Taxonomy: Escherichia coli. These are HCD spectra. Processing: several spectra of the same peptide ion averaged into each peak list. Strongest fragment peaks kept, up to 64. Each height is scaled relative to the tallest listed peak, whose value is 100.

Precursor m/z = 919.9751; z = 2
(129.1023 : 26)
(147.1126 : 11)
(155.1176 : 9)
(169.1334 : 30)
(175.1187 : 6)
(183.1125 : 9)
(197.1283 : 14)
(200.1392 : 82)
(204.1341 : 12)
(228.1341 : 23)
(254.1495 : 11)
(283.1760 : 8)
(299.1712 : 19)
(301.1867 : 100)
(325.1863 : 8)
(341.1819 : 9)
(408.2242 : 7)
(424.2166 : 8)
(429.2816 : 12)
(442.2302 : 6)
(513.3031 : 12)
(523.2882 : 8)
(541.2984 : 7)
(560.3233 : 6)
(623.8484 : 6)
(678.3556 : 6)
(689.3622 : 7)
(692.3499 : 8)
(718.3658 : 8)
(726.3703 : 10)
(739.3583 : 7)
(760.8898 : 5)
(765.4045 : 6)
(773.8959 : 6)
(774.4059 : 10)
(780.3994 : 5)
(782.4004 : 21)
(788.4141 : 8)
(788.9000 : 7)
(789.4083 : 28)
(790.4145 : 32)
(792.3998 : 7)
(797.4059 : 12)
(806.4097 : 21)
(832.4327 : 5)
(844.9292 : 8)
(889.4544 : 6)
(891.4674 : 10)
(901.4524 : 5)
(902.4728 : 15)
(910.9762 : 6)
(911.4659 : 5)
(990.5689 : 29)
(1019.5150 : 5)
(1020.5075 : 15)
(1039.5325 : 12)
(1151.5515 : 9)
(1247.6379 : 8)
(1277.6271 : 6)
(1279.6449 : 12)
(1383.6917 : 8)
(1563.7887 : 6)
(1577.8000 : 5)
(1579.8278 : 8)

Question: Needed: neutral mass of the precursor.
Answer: It is 1837.936 Da, since (m/z − 1.00728) × 2 gives that value.

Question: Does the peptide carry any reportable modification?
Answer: Yes. The peptide carries the following: dioxidation on V4.

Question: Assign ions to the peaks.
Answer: {"y3": 301.1867, "a2": 200.1392, "y1-H2O": 129.1023, "b2": 228.1341, "y15++": 806.4097, "b8-H2O": 782.4004, "y8": 902.4728, "y2": 204.1341, "y15-H2O++": 797.4059, "y9": 1039.5325, "y4": 429.2816, "y1": 147.1126, "y13++": 692.3499, "y3-H2O": 283.1760, "b3": 325.1863, "y13": 1383.6917, "y6": 689.3622, "y5": 560.3233, "precursor-H2O++": 910.9762, "precursor-NH3++": 911.4659}

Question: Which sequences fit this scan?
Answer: {"NIPV(diox)GSTVHNVEMKPGK": 0.99}

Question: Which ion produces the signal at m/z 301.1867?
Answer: You are looking at y3 at m/z 301.1867, which corresponds to the last 3 residues (PGK), charge 1+.

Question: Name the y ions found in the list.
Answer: y1, y2, y3, y4, y5, y6, y8, y9, y13 and y15.

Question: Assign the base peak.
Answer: The peak at m/z 301.1867 is the ion y3, which here means the last 3 residues (PGK), charge 1+.